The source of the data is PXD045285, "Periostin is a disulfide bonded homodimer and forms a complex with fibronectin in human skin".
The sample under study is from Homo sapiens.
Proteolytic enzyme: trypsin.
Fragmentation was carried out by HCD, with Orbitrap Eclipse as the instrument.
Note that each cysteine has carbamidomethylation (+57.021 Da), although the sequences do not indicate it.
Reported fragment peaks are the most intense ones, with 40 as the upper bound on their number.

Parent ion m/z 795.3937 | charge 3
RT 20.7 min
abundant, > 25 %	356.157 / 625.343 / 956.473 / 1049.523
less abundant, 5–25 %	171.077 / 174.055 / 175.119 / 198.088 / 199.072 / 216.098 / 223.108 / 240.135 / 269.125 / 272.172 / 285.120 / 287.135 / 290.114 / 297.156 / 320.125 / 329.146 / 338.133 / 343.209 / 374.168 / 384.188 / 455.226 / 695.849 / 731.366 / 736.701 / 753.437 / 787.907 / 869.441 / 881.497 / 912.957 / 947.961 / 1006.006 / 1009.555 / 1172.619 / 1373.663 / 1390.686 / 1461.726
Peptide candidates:
#1 ASQSVSSYLAW[+31.9898]YQQKPGQAPR	strong
PTMs: dioxidation on W11; Mass error: +1.5 ppm; Cleavages seen: 16 of 20; Precursor neutral mass: 2383.159 Da; Residues whose order the peaks leave open: A1-Q3, P16-Q18
Assigned peaks: y1 (175.119); internal SQ-H2O (198.088); internal SQ (216.098); b3-H2O (269.125); y2 (272.172); b3 (287.135); internal AW[+31.9898] (290.114); internal QAP (297.156); internal SSY-H2O (320.125); internal SSY (338.133); y3 (343.209); b4-H2O (356.157); b4 (374.168); b5-H2O (455.226); y6 (625.343); y11(2+) (695.849); y12(2+) (731.366); y7 (753.437); y13(2+) (787.907); y14(2+) (869.441); y8 (881.497); y15(2+) (912.957); y16-NH3(2+) (947.961); y16(2+) (956.473); y17(2+) (1006.006); y9 (1009.555); y18(2+) (1049.523); y10 (1172.619); y11-NH3 (1373.663); y11 (1390.686); y12 (1461.726)